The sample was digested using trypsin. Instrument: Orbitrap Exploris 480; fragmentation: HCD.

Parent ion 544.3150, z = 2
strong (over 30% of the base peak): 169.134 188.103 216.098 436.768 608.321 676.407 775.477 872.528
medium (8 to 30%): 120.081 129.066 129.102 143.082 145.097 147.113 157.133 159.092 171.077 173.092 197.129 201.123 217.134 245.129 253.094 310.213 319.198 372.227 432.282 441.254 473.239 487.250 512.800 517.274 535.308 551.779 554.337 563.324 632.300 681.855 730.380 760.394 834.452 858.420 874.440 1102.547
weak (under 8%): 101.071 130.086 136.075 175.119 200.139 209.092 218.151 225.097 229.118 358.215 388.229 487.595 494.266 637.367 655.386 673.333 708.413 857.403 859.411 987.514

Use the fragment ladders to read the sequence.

The precursor's neutral mass is 1086.615 Da, given m/z 544.3150 and charge 2+.

y series, reading in from the C-terminus, initial value water plus a proton (19.018):
y1 147.113: +128.095 = K
y2 218.151: +71.038 = A
y3 319.198: +101.047 = T
y4 432.282: +113.084 = L/I
y5 563.324: +131.042 = M
y6 676.407: +113.083 = L/I
y7 775.477: +99.070 = V
y8 872.528: +97.051 = P
Beyond the last y ion, up to the whole peptide (MH+): 215.09 = a gap (could be N + T, or Q + S, in either order)

That gives <gap 215.09>PVLMLTAK; these steps do not settle the rest. Mass does not tell L from I, so L stands for either.

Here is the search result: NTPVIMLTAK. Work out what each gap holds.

NT weighs 215.091, for the gap of 215.09.
The peptide's calculated mass is 1086.611 Da.

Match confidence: 99%
Annotated peaks: 129.102 (y1-18); 130.086 (y1-17); 147.113 (y1); 169.134 (int(PV-28)); 188.103 (a2); 197.129 (int(PV)); 200.139 (y2-18); 201.123 (y2-17); 216.098 (b2); 218.151 (y2); 310.213 (int(PVI)); 319.198 (y3); 358.215 (int(IML)); 432.282 (y4); 436.768 (y8(2+)); 441.254 (int(PVIM)); 535.308 (p-18(2+)); 554.337 (int(PVIML)); 563.324 (y5); 655.386 (int(PVIMLT)); 676.407 (y6); 775.477 (y7); 872.528 (y8)
Probably co-isolated: TAPFLDLNKDEVNR, charge 3, m/z 544.62; its peaks: 173.092 (b2); 175.119 (y1); 388.229 (y3); 517.274 (y4); 632.300 (y5); 760.394 (y6); 874.440 (y7); 1102.547 (y9)